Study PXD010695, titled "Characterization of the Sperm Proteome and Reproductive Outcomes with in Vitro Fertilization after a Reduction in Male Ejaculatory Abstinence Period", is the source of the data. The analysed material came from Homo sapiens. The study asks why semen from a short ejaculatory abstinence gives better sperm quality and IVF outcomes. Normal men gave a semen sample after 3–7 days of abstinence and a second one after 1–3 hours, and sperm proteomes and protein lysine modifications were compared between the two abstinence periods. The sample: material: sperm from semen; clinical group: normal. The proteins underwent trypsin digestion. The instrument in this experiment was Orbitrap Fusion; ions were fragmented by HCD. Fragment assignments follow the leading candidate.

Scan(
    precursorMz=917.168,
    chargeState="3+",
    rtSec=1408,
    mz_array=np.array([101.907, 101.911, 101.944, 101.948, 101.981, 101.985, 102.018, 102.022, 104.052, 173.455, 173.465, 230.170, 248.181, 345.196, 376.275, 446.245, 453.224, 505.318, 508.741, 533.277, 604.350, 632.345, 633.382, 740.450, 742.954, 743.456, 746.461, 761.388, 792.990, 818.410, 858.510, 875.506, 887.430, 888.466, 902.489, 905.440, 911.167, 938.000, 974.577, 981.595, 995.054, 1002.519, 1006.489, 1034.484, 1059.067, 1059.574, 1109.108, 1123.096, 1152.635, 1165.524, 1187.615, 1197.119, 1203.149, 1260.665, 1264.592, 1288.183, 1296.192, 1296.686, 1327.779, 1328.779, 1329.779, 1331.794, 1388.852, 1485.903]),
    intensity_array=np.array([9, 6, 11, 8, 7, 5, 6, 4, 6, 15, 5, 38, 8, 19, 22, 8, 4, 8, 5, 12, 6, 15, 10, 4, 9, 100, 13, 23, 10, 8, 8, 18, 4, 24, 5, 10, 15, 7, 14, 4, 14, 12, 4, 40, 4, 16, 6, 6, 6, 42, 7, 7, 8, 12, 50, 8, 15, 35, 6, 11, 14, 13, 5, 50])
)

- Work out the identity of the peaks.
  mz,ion
376.275,y(1)
505.318,y(2)
633.382,y(3)
746.461,y(4)
875.506,y(5)
974.577,y(6)
1388.852,y(8)
1485.903,y(9)
743.456,y(9)++
792.990,y(10)++
858.510,y(11)++
995.054,y(14)++
1059.574,y(15)++
1109.108,y(16)++
1152.635,y(17)++
1203.149,y(18)++
345.196,b(1)
446.245,b(2)
533.277,b(3)
632.345,b(4)
761.388,b(5)
818.410,b(6)
905.440,b(7)
1034.484,b(8)
1165.524,b(9)
1264.592,b(10)
888.466,b(13)++
938.000,b(14)++
1002.519,b(15)++
1059.067,b(16)++
1123.096,b(17)++
1187.615,b(18)++
887.430,b(7)-H2O
604.350,a(4)
1006.489,a(8)
911.167,prec-H2O+++
740.450,int PGK[+229.1629]VE
104.052,M immonium
230.170,whole tag

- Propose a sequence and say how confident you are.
  [+229.1629]-DTSVEGSEMVPGK[+229.1629]VELQEK[+229.1629] (confident)